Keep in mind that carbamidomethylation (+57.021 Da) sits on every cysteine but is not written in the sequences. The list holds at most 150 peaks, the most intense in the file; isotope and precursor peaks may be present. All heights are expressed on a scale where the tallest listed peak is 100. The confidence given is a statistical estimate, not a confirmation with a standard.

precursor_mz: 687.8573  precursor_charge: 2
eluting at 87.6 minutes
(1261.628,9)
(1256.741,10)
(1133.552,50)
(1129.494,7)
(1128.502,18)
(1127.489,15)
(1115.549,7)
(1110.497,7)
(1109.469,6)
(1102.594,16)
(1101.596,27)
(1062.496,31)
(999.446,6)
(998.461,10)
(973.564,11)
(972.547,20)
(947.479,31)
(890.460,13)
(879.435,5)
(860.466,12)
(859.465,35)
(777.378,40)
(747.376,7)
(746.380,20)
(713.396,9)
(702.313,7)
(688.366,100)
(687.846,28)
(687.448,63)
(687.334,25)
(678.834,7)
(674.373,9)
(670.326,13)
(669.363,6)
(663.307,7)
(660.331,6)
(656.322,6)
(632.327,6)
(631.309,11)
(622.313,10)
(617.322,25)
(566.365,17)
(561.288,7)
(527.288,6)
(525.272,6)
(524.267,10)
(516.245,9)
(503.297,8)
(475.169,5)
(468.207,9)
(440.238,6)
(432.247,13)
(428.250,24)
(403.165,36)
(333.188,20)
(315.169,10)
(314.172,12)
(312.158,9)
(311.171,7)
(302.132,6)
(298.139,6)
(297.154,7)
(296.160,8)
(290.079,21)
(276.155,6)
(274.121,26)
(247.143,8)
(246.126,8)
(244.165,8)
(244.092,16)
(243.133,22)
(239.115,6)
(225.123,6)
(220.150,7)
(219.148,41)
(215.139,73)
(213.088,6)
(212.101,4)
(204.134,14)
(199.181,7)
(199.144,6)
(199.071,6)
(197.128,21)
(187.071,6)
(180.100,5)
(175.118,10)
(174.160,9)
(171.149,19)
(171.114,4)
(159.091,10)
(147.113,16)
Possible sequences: {"ICEIINEAVWK": "99%"}
Modifications: only the fixed ones; Elemental formula: C62H99N15O18S; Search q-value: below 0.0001
Fragment matches: y1 = 147.113 | W immonium = 159.091 | a2 = 246.126 | b2 = 274.121 | y2 = 333.188 | b3 = 403.165 | y4 = 503.297 | b4 = 516.245 | y10-H2O^2 = 622.313 | y10^2 = 631.309 | y6 = 746.380 | y7 = 859.465 | y7 13C = 860.466 | y8 = 972.547 | y9 = 1101.596 | y9 13C = 1102.594 | y10 = 1261.628

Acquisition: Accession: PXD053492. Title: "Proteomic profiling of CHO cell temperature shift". Sample origin: Cricetulus griseus. The sample: strain: CHO-K1 (monoclonal antibody producing); material: cells; medium: SFM-II; treatment: temperature shift to 31 °C. The digest was prepared with trypsin. How were the spectra acquired? On Orbitrap Eclipse, using HCD.